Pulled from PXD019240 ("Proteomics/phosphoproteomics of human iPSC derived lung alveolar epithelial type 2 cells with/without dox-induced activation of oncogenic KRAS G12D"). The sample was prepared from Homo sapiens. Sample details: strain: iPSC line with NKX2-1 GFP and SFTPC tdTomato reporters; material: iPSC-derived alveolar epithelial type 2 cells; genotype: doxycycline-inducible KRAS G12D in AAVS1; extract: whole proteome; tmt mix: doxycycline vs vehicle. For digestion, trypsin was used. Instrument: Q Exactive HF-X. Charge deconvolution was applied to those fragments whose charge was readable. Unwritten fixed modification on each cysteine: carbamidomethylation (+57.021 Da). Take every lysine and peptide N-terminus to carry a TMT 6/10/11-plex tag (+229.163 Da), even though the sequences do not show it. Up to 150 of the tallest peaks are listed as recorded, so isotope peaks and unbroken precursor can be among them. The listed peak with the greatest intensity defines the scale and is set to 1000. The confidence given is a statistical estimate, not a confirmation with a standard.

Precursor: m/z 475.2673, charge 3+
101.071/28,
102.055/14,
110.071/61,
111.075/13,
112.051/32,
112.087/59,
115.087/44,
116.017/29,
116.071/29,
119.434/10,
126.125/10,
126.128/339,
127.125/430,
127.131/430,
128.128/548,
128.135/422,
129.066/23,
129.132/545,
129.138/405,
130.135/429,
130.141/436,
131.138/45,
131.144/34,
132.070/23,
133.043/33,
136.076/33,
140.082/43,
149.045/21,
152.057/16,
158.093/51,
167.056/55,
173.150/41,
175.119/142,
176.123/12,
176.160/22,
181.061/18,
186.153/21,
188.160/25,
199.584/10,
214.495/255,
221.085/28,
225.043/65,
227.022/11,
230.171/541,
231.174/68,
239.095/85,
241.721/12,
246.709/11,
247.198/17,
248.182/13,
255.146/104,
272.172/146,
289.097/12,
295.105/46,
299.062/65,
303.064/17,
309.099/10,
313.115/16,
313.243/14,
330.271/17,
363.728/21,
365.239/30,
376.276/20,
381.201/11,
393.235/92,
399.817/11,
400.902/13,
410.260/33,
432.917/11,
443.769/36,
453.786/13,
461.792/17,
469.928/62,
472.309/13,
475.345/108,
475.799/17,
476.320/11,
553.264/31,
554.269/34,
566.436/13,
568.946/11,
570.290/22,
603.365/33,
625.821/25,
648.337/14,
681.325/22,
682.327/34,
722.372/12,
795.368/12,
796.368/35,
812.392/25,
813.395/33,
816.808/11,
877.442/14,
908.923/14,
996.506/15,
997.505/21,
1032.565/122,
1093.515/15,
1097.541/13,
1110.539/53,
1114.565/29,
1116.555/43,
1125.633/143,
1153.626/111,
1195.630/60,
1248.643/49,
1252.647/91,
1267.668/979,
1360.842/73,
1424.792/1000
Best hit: YCQNKPR
How sure: fairly high
Competing matches: n/a
PTMs: only the fixed ones
Molecular formula: C56[13C]8H104N16[15N]2O16S
Calculated mass: 1422.7807 Da
Precursor mass error: -0.5 ppm
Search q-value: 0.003
Neutral mass: 1422.780 Da
Stretches of unproven order: none
Identified fragments: 101.071 immonium Q; 112.087 immonium R-NH3; 126.125 reporter; 126.128 reporter; 127.125 reporter; 127.131 reporter; 128.128 reporter; 128.135 reporter; 129.132 reporter; 129.138 reporter; 130.135 reporter; 130.141 reporter; 131.138 reporter; 131.144 reporter; 133.043 immonium C(cam); 136.076 immonium Y; 158.093 y1-NH3; 175.119 y1; 176.123 y1 M+1; 230.171 intact tag; 231.174 intact tag M+1; 255.146 y2-NH3; 272.172 y2; 363.728 y4-NH3^2; 365.239 a1; 393.235 b1; 553.264 b2; 681.325 b3; 795.368 b4